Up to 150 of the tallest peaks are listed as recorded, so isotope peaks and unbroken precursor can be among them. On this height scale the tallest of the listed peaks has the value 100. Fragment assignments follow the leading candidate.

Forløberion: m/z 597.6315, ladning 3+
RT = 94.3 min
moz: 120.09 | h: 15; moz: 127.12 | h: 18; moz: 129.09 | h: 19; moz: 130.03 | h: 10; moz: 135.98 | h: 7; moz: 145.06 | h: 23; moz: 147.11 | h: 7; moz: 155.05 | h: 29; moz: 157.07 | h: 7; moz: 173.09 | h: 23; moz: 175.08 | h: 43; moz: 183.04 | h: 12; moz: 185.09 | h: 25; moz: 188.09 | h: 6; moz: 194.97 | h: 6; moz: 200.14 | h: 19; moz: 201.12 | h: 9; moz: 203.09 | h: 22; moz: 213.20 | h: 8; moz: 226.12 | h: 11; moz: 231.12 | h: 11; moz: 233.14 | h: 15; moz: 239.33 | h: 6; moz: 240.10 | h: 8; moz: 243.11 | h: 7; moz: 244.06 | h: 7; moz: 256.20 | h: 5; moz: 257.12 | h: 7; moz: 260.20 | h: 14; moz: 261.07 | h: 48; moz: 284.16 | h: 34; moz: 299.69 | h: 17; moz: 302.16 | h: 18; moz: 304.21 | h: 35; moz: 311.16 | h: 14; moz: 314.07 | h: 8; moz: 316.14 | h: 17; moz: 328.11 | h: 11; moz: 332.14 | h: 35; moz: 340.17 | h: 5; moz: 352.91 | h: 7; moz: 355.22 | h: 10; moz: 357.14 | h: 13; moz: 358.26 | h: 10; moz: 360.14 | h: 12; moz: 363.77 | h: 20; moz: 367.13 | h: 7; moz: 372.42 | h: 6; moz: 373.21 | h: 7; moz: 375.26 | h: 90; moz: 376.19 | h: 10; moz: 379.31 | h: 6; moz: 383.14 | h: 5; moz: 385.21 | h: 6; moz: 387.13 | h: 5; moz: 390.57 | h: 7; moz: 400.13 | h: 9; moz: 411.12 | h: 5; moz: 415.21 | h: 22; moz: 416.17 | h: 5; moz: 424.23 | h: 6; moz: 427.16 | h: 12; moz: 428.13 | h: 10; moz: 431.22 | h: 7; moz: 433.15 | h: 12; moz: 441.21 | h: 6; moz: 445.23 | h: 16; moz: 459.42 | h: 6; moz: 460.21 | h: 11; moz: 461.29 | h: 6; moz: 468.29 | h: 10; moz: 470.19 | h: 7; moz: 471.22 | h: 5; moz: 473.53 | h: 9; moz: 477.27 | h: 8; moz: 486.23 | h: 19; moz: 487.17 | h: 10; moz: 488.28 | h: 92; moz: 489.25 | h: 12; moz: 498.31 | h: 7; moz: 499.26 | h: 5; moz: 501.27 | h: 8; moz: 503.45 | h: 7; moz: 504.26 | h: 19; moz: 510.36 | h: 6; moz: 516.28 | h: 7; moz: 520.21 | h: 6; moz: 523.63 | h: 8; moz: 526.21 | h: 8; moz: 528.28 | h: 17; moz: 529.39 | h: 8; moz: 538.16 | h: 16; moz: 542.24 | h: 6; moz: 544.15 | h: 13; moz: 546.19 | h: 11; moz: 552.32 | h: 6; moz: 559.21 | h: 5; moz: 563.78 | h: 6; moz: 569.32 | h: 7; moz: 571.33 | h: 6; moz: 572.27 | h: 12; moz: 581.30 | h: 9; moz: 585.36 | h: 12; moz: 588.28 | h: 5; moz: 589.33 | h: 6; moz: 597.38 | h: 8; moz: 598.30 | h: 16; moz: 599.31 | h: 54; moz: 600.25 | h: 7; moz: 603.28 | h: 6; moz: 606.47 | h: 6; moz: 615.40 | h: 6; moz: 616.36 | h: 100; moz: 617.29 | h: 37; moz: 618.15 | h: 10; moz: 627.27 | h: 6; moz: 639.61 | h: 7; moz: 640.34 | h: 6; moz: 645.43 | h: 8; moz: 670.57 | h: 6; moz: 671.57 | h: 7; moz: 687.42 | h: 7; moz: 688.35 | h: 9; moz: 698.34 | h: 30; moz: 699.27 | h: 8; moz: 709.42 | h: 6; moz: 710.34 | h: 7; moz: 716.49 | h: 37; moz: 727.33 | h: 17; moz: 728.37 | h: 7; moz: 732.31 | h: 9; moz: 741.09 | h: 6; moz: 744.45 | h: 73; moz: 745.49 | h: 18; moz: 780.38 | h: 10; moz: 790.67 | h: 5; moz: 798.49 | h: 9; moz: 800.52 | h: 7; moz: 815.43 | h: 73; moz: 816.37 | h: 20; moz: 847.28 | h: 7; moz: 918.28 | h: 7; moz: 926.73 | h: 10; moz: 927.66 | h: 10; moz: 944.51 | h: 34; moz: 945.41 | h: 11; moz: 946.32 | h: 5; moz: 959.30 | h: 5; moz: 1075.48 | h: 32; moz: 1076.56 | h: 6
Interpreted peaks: 175.08 = y1 +R, 304.21 = y2 +E, 375.26 = y3 +A, 488.28 = y4 +L, 616.36 = y5 +Q, 744.45 = y6 +Q, 815.43 = y7 +A, 944.51 = y8 +E, 1075.48 = y9 +M, 173.09 = b2 +AT, 302.16 = b3 +E, 433.15 = b4 +M, 504.26 = b5 +A, 716.49 = b7 +LV, 155.05 = b2-H2O, 284.16 = b3-H2O, 486.23 = b5-H2O, 698.34 = b7-H2O, 688.35 = a7, 415.21 = b4-H2O or b8-H2O^2, 376.19 = y3 M+1, 489.25 = y4 M+1, 699.27 = b7-H2O M+1, 816.37 = y7 M+1, 945.41 = y8 M+1, 1076.56 = y9 M+1
Ranked matches:
* ATEMALVMEAQQLAER (99%)
Modifications: none; Calculated monoisotopic mass: 1789.8703 Da; Error: +1.3 ppm; Cleavages seen: 13 of 15; Protein: 30S ribosomal protein S4 (rpsD, A0ABU5LT24)

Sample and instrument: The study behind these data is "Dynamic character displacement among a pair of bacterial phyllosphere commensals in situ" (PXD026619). Species listed for the study: Rhizobium sp. Leaf68 and Sphingomonas sp. Leaf257. Protein digestion was performed with trypsin. Spectra from Orbitrap Fusion, fragmentation method HCD. Low-resolution MS/MS; allow 0.5 m/z on fragment masses.